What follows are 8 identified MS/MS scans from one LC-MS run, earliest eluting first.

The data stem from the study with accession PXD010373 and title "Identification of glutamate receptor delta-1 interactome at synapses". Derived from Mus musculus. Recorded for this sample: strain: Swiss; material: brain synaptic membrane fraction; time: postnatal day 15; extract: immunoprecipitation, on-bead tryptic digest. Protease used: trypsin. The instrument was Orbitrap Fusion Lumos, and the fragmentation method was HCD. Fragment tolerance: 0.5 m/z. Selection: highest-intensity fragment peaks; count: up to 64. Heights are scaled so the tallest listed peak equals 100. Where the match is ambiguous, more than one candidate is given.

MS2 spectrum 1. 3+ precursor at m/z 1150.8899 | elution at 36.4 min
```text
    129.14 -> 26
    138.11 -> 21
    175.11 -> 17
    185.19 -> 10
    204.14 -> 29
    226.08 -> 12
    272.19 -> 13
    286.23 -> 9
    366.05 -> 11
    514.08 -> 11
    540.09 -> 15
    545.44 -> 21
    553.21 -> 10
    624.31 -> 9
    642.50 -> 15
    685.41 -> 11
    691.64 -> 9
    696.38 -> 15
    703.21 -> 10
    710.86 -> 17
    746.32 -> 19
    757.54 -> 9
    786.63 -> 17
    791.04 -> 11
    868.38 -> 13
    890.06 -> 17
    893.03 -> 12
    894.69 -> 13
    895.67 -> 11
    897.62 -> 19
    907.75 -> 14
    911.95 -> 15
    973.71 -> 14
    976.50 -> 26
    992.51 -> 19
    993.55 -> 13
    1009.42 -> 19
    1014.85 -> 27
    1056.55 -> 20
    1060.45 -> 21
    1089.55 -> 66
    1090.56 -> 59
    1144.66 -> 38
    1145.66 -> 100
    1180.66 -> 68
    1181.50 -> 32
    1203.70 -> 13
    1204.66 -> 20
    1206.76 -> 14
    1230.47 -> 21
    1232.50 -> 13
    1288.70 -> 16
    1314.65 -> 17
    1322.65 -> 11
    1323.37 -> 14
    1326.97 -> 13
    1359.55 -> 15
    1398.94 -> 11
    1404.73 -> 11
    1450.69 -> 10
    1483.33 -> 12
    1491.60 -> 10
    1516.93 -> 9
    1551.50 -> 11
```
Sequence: KPSPFLSHSGDHEANGPGETSLNPPGFATATAEK via the M+2 peak (0.85)
Modified residues: none
Bond coverage: 6 of 33
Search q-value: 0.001
From protein: Microtubule-associated protein 1A (Map1a, Q9QYR6)
Residues: 2324-2357
Fragment annotation:
1180.66	b23^2
1089.55	y11
1144.66	precursor-18^3
129.14	y1-18
545.44	y11^2
992.51	y10
993.55	y10+i
894.69	y18^2
1203.70	y12
226.08	b2
757.54	b7

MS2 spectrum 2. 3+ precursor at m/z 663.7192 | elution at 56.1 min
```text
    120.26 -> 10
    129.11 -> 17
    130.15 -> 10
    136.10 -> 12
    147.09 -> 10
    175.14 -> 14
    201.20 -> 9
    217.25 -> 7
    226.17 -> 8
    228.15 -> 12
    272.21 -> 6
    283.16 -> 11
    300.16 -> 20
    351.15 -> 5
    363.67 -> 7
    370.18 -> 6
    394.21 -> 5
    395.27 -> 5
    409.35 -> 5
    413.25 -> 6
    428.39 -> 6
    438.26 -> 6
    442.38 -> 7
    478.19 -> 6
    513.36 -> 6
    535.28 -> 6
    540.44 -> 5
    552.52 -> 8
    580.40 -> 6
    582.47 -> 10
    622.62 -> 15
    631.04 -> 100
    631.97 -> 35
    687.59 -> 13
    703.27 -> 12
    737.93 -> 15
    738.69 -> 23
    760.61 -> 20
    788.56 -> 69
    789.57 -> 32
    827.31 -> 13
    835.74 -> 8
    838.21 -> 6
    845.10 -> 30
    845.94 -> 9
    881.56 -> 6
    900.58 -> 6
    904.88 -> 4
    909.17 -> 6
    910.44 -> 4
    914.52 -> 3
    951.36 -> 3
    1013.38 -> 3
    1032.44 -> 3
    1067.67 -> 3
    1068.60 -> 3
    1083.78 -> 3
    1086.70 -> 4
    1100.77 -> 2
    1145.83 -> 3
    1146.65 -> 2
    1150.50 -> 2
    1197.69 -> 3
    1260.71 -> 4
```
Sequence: GNQLTTLPPLQVPGQLRR via the M+1 peak (0.99)
Modified residues: none
Bond coverage: 7 of 17
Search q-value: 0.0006
From protein: Chondroadherin-like protein (Chadl, E9Q7T7)
Residues: 286-303
Fragment annotation:
631.04	y11^2
788.56	y14^2
845.10	y15^2
300.16	b3
737.93	y13^2
175.14	y1
687.59	y12^2
283.16	b3-17
582.47	y10^2 or b11^2
272.21	a3
909.17	y16^2
1260.71	y11

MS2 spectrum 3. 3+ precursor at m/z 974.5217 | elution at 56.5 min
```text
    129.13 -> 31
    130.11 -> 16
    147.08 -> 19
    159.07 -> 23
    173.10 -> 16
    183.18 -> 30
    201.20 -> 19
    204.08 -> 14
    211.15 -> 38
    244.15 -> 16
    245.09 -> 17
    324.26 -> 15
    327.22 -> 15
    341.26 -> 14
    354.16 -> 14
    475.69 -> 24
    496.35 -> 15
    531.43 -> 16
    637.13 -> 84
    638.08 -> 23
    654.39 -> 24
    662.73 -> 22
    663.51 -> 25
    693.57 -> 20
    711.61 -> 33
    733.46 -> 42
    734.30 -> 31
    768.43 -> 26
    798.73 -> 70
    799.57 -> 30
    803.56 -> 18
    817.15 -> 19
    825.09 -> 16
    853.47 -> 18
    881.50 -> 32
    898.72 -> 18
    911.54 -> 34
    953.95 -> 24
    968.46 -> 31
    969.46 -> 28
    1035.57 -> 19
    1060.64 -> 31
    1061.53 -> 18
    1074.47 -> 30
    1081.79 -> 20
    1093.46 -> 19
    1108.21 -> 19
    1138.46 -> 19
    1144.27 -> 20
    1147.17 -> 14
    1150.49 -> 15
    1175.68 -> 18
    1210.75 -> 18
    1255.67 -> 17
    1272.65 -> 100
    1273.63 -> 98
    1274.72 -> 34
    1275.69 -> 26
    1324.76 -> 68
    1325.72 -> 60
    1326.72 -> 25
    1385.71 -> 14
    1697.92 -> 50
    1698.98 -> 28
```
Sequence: LGRQESPLSLGADPLLPDGVQRPMASSK via the M+2 peak (0.99)
Modified residues: none
Bond coverage: 12 of 27
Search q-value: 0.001
From protein: Microtubule-associated serine/threonine-protein kinase 1 (Mast1, Q9R1L5)
Residues: 1333-1360
Fragment annotation:
1272.65	y12
1273.63	y12+i
637.13	y12^2
798.73	y15^2
1324.76	b13
1325.72	b13+i
711.61	b14^2
881.50	b8
1060.64	y10
129.13	y1-18
968.46	b9
768.43	b7
662.73	b13^2
693.57	y13^2
147.08	y1
1061.53	y10+i
1175.68	y11
853.47	a8
1255.67	y12-17 or b24-18^2
1150.49	b22^2
327.22	b3
1385.71	y13

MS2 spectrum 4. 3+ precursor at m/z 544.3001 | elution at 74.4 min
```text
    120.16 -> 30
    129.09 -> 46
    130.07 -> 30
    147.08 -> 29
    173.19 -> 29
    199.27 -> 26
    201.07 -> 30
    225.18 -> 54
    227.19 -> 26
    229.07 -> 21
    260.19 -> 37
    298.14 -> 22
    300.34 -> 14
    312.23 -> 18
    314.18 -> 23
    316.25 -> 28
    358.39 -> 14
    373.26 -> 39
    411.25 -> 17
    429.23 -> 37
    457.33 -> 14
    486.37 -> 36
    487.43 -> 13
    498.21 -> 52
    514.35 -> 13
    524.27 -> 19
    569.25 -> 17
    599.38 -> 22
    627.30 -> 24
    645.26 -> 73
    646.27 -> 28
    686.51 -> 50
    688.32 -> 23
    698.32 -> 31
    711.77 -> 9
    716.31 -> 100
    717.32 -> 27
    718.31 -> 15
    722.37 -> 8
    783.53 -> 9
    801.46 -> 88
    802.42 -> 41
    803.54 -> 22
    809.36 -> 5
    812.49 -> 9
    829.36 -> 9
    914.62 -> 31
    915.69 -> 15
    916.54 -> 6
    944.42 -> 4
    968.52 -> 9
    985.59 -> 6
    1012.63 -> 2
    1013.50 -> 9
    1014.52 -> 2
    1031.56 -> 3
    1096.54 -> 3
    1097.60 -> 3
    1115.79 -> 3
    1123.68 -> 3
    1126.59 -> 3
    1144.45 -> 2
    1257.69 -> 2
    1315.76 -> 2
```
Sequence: SHSGEFALDSILLLK via the M+1 peak (0.99)
Modified residues: none
Bond coverage: 12 of 14
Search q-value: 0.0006
From protein: Leucine-rich repeat-containing protein 61 (Lrrc61, Q8R2R5)
Residues: 23-37
Fragment annotation:
716.31	b7
801.46	y7
645.26	b6
225.18	b2
498.21	b5
686.51	y6
129.09	y1-18
802.42	y7+i
373.26	y3
260.19	y2
486.37	y4
914.62	y8
698.32	b7-18
120.16	Imm-F
147.08	y1
646.27	b6+i
717.32	b7+i
627.30	b6-18
599.38	y5
312.23	b3
915.69	y8+i
300.34	y5^2
487.43	y4+i
829.36	b8
783.53	y7-18
985.59	y9
944.42	b9
1031.56	b10
1126.59	b11-18
1115.79	y10-17
1257.69	b12
1144.45	b11

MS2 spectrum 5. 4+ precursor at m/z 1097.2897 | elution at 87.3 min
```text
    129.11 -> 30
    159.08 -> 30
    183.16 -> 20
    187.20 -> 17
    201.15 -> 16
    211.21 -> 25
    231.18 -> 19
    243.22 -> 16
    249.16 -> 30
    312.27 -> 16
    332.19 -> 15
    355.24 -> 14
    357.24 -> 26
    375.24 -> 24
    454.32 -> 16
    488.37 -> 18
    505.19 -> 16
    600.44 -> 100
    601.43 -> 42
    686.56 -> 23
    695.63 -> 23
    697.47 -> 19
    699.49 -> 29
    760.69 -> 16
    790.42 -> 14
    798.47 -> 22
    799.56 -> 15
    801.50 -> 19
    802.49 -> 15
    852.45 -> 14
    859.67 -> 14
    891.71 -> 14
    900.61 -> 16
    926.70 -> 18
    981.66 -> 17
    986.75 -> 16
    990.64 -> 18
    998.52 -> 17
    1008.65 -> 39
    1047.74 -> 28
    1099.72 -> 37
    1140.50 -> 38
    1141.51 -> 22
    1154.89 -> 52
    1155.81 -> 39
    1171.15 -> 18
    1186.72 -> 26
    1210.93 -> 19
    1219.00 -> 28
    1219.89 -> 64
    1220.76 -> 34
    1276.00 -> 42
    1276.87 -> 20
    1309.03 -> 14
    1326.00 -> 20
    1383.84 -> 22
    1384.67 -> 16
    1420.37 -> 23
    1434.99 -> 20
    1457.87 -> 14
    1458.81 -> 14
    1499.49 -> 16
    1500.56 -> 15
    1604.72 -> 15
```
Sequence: STWIKNQDDSLTETDTLEITDQDMFGDVSTSLVVPEKVK via the M+1 peak (0.85)
Modified residues: none
Bond coverage: 12 of 38
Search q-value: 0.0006
From protein: Phosphofurin acidic cluster sorting protein 1 (Pacs1, Q8K212)
Residues: 440-478
Fragment annotation:
600.44	y5
1154.89	y21^2
1276.00	y23^2
601.43	y5+i
1099.72	y10
159.08	Imm-W
129.11	y1-18
699.49	y6
1047.74	y19^2
1186.72	y11
375.24	b3
695.63	b12^2
798.47	y7
1383.84	y25^2 or y13-17
1326.00	b23^2 or y24^2
488.37	b4
981.66	y9-17
1457.87	y14
1458.81	y14+i

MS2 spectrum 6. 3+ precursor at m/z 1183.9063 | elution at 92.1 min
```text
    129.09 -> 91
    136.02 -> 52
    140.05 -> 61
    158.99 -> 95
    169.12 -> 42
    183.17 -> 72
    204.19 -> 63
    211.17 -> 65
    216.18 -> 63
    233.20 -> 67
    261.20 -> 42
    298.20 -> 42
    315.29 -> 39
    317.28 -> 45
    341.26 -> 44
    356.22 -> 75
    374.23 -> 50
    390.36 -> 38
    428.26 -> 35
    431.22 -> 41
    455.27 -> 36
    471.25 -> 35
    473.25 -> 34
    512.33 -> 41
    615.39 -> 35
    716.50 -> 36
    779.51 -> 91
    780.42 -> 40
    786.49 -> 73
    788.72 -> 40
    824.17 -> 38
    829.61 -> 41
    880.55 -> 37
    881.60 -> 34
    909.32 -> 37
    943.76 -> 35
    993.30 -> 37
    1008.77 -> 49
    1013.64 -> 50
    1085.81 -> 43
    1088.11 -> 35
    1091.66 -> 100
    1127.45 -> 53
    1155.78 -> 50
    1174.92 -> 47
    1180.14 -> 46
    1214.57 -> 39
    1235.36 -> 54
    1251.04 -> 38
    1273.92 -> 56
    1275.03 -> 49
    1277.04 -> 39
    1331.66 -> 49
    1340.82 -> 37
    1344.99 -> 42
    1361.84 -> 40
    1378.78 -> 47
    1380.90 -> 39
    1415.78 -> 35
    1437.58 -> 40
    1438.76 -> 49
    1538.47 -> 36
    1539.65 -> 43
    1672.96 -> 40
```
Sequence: SASQVSLDTLSLDSMVLEEQAESDGSDSHVLLGK via the M+2 peak (0.90)
Modified residues: none
Bond coverage: 10 of 33
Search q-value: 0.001
From protein: Bridge-like lipid transfer protein family member 3B (Bltp3b, A2RSJ4)
Residues: 1106-1139
Fragment annotation:
158.99	b2
129.09	y1-18
204.19	y2
1273.92	y24^2
1127.45	y11
374.23	b4
317.28	y3
1672.96	b32^2
1380.90	y26^2
1214.57	y12
1340.82	b26^2
1538.47	y29^2
473.25	b5

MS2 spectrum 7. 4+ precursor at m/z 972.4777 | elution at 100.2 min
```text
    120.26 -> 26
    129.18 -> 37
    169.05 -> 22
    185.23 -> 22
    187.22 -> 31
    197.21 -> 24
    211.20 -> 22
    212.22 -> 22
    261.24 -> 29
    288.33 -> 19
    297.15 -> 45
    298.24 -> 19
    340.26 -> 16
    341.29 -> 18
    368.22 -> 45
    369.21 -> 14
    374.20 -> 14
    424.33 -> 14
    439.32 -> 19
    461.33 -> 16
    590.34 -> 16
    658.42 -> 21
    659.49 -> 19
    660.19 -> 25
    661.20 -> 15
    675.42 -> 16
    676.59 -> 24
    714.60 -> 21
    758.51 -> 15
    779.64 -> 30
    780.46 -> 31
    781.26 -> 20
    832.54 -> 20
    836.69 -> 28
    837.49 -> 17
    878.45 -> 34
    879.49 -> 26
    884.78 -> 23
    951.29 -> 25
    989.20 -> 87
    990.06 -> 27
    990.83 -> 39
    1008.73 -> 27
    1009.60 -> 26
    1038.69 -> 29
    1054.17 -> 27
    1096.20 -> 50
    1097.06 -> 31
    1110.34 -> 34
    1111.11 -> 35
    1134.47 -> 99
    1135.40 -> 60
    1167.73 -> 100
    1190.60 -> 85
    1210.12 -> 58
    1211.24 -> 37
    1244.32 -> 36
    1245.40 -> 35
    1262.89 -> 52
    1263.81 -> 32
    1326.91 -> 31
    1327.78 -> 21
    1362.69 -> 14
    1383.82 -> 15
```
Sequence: EGAGAVDEEDFIKAFDDVPVVQIYSSRDLEESINK via the M+2 peak (0.99)
Modified residues: none
Bond coverage: 14 of 34
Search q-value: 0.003
From protein: CLIP-associating protein 1 (Clasp1, Q80TV8)
Residues: 292-326
Fragment annotation:
1167.73	y30^3
1134.47	y29^3
989.20	y17^2
1190.60	y10
1210.12	y32^3
1262.89	y22^2
1096.20	y19^2 or y28^3
368.22	b5-18
297.15	b4-18
129.18	y1-18
1326.91	y23^2
187.22	b2
261.24	y2
1038.69	y18^2
120.26	Imm-F
169.05	b2-18
832.54	y7
590.34	y5
461.33	y4
374.20	y3
369.21	b5-18+i

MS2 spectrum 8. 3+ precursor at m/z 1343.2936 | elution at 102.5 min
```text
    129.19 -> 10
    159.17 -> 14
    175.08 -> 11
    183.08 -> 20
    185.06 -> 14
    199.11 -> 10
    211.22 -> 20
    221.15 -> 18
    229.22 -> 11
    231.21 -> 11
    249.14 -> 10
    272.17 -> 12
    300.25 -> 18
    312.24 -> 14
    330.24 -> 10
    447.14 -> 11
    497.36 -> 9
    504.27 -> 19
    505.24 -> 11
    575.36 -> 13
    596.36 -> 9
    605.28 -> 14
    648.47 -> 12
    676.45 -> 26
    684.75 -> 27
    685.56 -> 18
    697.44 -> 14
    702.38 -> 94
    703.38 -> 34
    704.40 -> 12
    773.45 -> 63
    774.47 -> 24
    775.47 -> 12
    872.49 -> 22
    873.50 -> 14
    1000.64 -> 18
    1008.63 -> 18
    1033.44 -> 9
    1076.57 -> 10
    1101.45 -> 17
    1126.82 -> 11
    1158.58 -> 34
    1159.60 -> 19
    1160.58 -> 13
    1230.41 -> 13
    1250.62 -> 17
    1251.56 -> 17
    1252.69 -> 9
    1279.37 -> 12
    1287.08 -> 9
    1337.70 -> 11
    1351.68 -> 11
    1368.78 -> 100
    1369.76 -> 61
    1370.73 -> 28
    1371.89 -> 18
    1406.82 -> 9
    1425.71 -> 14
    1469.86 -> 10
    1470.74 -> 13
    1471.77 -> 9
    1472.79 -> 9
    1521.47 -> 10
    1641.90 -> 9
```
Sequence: WLFTGAPSSM[Oxidation]GVSSPSDMGVDMEATTPLGTQVAPTPTMR via the M+1 peak (0.95)
Modified residues: oxidation on M10
Bond coverage: 15 of 38
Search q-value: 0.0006
From protein: Neurocan core protein (Ncan, P55066)
Residues: 446-484
Fragment annotation:
1368.78	y13
702.38	y6
773.45	y7 or b7
1369.76	y13+i
1158.58	y11
703.38	y6+i
676.45	b6
872.49	y8
1159.60	y11+i
504.27	y4
300.25	b2
1000.64	y9
1101.45	y10
1250.62	b12
605.28	y5 or b5
159.17	Imm-W
873.50	y8+i
272.17	a2
447.14	b3
1337.70	b13
175.08	y1
1469.86	y14
1076.57	b10-18
1641.90	y16